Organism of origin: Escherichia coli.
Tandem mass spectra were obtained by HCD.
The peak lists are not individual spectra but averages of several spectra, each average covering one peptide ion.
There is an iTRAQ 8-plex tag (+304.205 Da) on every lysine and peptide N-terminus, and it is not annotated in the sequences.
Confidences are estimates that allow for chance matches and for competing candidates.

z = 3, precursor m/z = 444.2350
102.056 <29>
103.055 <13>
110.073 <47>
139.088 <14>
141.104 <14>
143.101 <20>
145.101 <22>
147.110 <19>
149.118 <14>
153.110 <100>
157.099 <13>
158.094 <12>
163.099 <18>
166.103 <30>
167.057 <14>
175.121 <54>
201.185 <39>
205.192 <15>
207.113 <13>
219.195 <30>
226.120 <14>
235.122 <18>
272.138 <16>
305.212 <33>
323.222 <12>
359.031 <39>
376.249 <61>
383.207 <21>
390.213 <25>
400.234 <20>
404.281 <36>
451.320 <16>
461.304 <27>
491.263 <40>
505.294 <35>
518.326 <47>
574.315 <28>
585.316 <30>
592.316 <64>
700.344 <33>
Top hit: AESFTTTNR [99%]
Elemental formula: C49[13C]7H91N16[15N]O20
Intensity explained: 35%
Cleavages seen: 6 of 8
Source protein: Macrodomain Ori protein (maoP, P0ADN2)
Peak assignments:
102.06,immonium E
158.09,y1-NH3
175.12,y1
272.14,y2-NH3
305.21,tag ion
376.25,b1
390.21,y3
491.26,y4
505.29,b2
574.32,b3-H2O
592.32,b3